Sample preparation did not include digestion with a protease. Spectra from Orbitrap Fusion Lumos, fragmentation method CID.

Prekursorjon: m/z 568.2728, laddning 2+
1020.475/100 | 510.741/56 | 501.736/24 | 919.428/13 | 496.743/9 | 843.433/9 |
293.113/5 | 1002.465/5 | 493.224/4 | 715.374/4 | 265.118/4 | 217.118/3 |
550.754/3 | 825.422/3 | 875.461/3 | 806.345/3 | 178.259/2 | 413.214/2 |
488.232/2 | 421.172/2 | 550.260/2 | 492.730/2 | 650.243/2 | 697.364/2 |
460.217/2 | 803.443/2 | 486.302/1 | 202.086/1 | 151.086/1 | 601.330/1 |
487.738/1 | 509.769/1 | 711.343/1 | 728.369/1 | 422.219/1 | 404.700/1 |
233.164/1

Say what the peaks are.
1020.475 -> b8, 510.741 -> b8^2+, 501.736 -> b8-H2O^2+, 919.428 -> b7, 843.433 -> y7, 293.113 -> b2, 1002.465 -> b8-H2O, 715.374 -> y6, 265.118 -> a2, 217.118 -> y2, 825.422 -> y7-H2O, 806.345 -> b6, 413.214 -> y7-H2O^2+, 421.172 -> b3, 650.243 -> b5, 697.364 -> y6-H2O, 460.217 -> b7^2+, 486.302 -> y4, 601.330 -> y5, 422.219 -> y7^2+

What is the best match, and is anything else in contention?
YEQNDRLTP
Reliability: 99%

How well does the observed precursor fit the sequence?
The mass error is +0.4 ppm, as the calculated m/z is 568.2726.

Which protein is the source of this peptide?
Moesin (MSN, P26038), residues 228 to 236.

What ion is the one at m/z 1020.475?
The ion observed at m/z 1020.475 is b8. It represents the first 8 residues (YEQNDRLT), charge 1+.

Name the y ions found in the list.
y2, y4, y5, y6 and y7.